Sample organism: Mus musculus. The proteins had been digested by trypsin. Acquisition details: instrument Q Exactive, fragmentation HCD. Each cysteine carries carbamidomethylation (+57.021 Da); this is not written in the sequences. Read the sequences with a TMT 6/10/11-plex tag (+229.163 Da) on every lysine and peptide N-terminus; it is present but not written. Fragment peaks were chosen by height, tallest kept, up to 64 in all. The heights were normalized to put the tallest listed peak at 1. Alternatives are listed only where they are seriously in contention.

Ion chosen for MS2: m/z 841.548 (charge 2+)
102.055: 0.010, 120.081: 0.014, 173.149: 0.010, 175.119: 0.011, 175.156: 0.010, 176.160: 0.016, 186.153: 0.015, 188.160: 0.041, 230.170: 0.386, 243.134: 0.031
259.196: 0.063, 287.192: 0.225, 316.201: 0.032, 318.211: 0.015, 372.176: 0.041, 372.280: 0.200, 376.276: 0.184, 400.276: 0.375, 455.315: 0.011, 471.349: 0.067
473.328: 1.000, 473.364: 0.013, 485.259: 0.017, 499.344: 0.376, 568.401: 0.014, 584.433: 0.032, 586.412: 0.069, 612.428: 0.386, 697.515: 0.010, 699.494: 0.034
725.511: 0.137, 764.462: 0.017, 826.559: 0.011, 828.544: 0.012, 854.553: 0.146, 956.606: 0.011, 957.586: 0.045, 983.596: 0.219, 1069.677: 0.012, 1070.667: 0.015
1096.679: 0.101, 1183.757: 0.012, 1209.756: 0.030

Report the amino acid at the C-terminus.
K = lysine.

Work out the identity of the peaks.
473.328 is y2, 230.170 is intact tag, 612.428 is b4, 499.344 is b3, 400.276 is b2, 287.192 is b1, 983.596 is b7, 372.280 is a2, 376.276 is y1, 854.553 is b6, 725.511 is b5, 1096.679 is b8, 586.412 is y3, 471.349 is a3, 259.196 is a1, 957.586 is y6, 372.176 is internal LEE, 699.494 is y4, 584.433 is a4, 243.134 is internal LE, 1209.756 is b9, 485.259 is internal LLEE, 1070.667 is y7, 568.401 is y3-H2O, 1183.757 is y8, 828.544 is y5, 826.559 is a6, 455.315 is y2-H2O, 697.515 is a5, 102.055 is imm E

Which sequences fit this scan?
GIVLLEELLPK - 99%

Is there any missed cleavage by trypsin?
Missed sites: 0.

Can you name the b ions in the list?
b1, b2, b3, b4, b5, b6, b7, b8 and b9.